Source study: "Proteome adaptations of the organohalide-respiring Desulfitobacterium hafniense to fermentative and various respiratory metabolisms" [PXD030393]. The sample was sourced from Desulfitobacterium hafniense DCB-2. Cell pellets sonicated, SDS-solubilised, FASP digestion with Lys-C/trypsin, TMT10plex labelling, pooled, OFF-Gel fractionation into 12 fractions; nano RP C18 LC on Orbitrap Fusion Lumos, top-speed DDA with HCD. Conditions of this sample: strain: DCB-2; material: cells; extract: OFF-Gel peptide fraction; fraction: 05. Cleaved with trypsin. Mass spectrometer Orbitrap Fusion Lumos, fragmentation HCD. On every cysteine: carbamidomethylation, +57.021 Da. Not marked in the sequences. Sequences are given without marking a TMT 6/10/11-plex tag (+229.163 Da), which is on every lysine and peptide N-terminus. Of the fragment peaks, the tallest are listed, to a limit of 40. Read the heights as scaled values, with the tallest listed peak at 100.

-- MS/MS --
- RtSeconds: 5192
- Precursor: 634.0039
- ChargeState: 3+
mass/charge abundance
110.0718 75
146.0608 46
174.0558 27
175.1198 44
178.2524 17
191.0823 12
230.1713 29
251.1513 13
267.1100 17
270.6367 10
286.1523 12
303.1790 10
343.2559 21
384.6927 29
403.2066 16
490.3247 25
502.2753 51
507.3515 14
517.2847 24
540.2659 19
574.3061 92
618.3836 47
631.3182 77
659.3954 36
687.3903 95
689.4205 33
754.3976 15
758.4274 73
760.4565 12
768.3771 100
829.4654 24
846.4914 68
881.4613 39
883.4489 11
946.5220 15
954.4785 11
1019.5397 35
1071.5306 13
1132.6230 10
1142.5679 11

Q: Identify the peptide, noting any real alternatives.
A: TGEGLAAW[+3.9949]LHEAQQR 0.90

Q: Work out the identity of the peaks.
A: 175.12 [y1] | 303.18 [y2] | 502.28 [y4] | 631.32 [y5] | 768.38 [y6] | 384.69 [y6^2+] | 881.46 [y7] | 1071.53 [y8] | 1142.57 [y9] | 517.28 [b3] | 574.31 [b4] | 687.39 [b5] | 758.43 [b6] | 829.47 [b7] | 1019.54 [b8] | 1132.62 [b9] | 286.15 [y2-NH3] | 659.40 [a5] | 251.15 [int LH] | 267.11 [int HE] | 110.07 [imm. H] | 230.17 [intact tag]

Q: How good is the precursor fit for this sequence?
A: Theoretical m/z = 634.0007, thus error = +5.1 ppm.

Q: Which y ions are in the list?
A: y1, y2, y4, y5, y6, y7, y8 and y9.